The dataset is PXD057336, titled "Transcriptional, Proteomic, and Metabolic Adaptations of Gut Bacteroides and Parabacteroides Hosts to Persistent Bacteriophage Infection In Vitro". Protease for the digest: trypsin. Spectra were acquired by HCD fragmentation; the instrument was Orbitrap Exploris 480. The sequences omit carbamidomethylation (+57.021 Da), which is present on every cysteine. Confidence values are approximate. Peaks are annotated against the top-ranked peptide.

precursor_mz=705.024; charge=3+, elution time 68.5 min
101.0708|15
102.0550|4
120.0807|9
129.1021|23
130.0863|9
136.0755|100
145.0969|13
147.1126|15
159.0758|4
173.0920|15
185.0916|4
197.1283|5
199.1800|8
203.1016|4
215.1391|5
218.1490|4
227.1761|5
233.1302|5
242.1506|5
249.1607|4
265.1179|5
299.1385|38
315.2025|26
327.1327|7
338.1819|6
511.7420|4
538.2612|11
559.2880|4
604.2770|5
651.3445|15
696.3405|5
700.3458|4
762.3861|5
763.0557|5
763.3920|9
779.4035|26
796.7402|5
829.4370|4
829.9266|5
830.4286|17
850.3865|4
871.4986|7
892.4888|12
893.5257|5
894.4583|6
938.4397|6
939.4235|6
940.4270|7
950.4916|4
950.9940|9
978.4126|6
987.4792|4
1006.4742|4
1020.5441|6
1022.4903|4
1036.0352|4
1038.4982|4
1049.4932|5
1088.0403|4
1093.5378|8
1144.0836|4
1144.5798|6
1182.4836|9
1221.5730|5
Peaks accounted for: 338.1819: y2 +YR | 538.2612: y4 +AE | 651.3445: y5 +L | 892.4888: y7 +IQ | 1020.5441: y8 +Q | 173.0920: b2 +TA | 511.7420: b9(2+) | 1221.5730: b11 +AQ | 145.0969: a2 | 101.0708: imm(Q) | 102.0550: imm(E) | 136.0755: imm(Y)
Sequence: TALDKSYQDAQIQLAEYR, high
Modifications: none
Elemental formula: C92H145N25O32
Monoisotopic mass: 2112.0487 Da
Bonds covered: 7 of 17
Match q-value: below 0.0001
Measured neutral mass: 2112.050 Da
Order not shown by the fragments: T1-A2, L3-D9, I12-Q13, A15-E16, Y17-R18